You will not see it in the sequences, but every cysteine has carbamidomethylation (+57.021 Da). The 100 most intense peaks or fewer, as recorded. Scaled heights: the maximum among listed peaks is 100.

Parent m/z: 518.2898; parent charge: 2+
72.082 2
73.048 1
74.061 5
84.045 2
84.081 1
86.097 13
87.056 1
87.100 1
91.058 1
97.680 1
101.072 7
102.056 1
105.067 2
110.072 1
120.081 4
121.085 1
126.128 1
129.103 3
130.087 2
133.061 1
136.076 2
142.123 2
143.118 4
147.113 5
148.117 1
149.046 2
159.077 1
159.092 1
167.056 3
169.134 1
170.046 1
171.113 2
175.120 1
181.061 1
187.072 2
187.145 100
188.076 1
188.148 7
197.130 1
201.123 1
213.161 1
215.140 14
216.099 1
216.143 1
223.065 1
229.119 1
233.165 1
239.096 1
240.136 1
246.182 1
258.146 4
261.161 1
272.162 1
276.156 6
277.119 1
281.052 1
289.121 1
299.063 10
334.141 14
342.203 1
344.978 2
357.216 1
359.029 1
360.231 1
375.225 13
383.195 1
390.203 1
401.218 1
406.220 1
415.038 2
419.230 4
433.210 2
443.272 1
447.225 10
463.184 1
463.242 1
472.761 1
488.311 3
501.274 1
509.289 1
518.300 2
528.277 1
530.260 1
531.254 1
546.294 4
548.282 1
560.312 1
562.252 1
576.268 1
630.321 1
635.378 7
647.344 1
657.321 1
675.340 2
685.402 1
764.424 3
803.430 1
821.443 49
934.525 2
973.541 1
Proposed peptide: TLGEFIVEK
Confidence: 0.99
Molecular formula: C48H78N10O15
Theoretical neutral mass: 1034.5648 Da
Precursor mass error: +0.2 ppm
Residues the ladder does not order: none
Annotated peaks: 72.082 is imm(V) | 74.061 is a1 | 84.045 is imm(E-H2O) | 84.081 is imm(K-NH3) | 86.097 is imm(L/I) | 87.100 is imm(L/I) iso1 | 102.056 is imm(E) | 120.081 is imm(F) | 121.085 is imm(F) iso1 | 129.103 is y1-H2O | 130.087 is y1-NH3 | 143.118 is int(LG-CO) | 147.113 is y1 | 148.117 is y1 iso1 | 159.077 is int(GE-CO) | 171.113 is int(LG) | 187.072 is int(GE) | 187.145 is a2 | 188.076 is int(GE) iso1 | 188.148 is a2 iso1 | 197.130 is b2-H2O | 201.123 is int(VE-CO) | 213.161 is int(IV) | 215.140 is b2 | 216.143 is b2 iso1 | 229.119 is int(VE) | 233.165 is int(FI-CO) | 258.146 is y2-H2O | 261.161 is int(FI) | 272.162 is b3 | 276.156 is y2 | 277.119 is int(EF) | 334.141 is int(GEF) | 342.203 is int(IVE) | 357.216 is y3-H2O | 360.231 is int(FIV) | 375.225 is y3 | 383.195 is b4-H2O | 390.203 is int(EFI) | 447.225 is int(LGEF) | 488.311 is y4 | 509.289 is p-H2O(2+) | 530.260 is b5-H2O | 635.378 is y5 | 764.424 is y6 | 803.430 is y7-H2O | 821.443 is y7 | 934.525 is y8

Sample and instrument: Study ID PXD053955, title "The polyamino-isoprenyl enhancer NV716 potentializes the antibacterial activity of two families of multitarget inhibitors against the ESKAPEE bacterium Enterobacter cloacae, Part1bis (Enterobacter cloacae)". Derived from Enterobacter cloacae. Sample details: strain: ATCC 23355; material: cell lysate; extract: streptavidin enrichment of click-labelled proteins. The peptides result from digestion with trypsin. The mass spectrometer used for acquisition was Q Exactive Plus. Where isotope peaks gave a fragment's charge, it was converted to its singly charged m/z.